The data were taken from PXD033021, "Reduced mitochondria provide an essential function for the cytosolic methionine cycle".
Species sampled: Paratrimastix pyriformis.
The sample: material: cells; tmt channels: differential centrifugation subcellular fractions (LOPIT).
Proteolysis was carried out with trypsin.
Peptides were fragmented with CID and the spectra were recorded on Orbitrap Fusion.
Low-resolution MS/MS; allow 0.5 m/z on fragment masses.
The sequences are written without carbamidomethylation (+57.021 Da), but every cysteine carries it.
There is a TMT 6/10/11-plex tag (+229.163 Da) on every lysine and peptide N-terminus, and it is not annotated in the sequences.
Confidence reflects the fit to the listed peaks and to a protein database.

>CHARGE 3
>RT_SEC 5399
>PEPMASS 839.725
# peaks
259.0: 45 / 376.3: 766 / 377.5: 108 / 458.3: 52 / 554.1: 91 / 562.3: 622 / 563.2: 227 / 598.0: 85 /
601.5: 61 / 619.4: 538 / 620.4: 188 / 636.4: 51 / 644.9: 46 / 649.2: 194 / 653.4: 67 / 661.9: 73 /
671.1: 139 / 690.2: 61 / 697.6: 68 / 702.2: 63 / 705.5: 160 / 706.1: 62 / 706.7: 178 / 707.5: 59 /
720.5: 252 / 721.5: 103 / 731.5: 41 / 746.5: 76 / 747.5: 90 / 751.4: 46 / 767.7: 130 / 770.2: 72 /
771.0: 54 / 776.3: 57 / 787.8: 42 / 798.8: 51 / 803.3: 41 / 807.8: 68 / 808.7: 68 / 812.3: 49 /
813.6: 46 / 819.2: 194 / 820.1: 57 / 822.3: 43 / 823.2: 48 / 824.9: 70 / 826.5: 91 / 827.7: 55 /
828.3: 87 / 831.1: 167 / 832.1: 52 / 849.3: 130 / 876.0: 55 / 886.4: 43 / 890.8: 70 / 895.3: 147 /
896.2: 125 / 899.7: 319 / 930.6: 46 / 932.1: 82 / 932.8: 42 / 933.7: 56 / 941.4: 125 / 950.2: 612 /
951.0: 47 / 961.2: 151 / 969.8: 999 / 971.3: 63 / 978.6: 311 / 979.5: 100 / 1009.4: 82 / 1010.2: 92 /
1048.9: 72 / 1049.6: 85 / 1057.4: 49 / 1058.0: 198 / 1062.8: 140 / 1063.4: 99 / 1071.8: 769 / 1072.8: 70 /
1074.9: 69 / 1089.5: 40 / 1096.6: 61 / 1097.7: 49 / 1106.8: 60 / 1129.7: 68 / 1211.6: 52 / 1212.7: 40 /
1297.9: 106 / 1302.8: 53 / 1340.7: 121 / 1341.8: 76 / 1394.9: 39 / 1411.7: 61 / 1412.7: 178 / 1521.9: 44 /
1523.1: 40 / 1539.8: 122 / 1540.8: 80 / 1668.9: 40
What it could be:
* YNEMQNSDEAQEETGWK: 99%
Formula: C101[13C]8H163N25[15N]2O39S
Calculated monoisotopic mass: 2516.1531 Da
Explained intensity: 59%
Bond coverage: 15 of 16
Protein: Transmembrane 9 superfamily member (PAPYR_7008, A0ABQ8UI02)
Species: Paratrimastix pyriformis
Order taken from the database: N2-E3
Peak labels:
376.3: y1
562.3: y2
619.4: y3
720.5: y4
849.3: y5
554.1: y7^2
876.0: y13^2
1063.4: y16^2
636.4: b3
895.3: b5
1009.4: b6
1096.6: b7
1211.6: b8
1340.7: b9
671.1: b9^2
1411.7: b10
706.7: b10^2
1539.8: b11
1668.9: b12
899.7: b13^2
950.2: b14^2
1071.8: b16^2
969.8: b15-18^2
978.6: y6 or b15^2
377.5: y1+i
563.2: y2+i
620.4: y3+i
721.5: y4+i
1097.7: b7+i
1212.7: b8+i
1341.8: b9+i
1540.8: b11+i